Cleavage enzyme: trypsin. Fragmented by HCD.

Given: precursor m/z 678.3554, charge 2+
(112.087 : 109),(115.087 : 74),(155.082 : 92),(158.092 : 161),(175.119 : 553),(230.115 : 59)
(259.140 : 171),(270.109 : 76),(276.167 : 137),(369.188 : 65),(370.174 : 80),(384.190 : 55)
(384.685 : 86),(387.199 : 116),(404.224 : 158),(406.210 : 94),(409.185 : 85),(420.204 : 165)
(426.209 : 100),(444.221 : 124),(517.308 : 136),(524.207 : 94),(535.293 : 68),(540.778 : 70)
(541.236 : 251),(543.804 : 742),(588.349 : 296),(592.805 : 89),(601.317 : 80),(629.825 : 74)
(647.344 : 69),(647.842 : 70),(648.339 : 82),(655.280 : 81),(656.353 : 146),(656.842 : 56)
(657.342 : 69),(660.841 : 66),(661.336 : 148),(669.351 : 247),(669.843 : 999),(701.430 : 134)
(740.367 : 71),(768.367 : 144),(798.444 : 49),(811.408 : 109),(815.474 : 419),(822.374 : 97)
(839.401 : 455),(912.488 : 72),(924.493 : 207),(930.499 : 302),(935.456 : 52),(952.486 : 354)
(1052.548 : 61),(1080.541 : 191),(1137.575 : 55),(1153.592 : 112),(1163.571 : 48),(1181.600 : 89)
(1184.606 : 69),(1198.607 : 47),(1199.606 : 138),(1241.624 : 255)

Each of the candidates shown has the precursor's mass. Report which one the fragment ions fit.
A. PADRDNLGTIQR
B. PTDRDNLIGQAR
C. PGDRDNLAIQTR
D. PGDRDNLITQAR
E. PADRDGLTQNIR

C; PGDRDNLAIQTR. Matched b and y ions stand at 6 for A, 3 for B, 24 for C, 16 for D and 3 for E.

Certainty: 99%
Labelled peaks: 669.843 precursor-NH3++; 543.804 y9++; 175.119 y1; 839.401 b8; 815.474 y7; 952.486 b9; 930.499 y8; 588.349 y5; 1241.624 y11-NH3; 541.236 b5; 669.351 precursor-H2O++; 924.493 a9; 1080.541 b10; 259.140 y2-NH3; 420.204 b8++; 158.092 y1-NH3; 404.224 y3; 768.367 b7; 276.167 y2; 517.308 y4; 701.430 y6; 387.199 y3-NH3; 1153.592 a11; 811.408 a8; 112.087 R-NH3 immonium; 426.209 b4; 822.374 b8-NH3; 524.207 b5-NH3; 155.082 b2; 1181.600 b11; 592.805 y10-NH3++; 384.685 b7++; 409.185 b4-NH3; 655.280 b6; 601.317 y10++; 270.109 b3; 629.825 y11++; 912.488 y8-H2O; 740.367 a7; 540.778 b10++; 1184.606 y10-NH3; 535.293 y9-NH3++; 1052.548 a10; 230.115 int QT; 935.456 b9-NH3; 798.444 y7-NH3; 1163.571 b11-H2O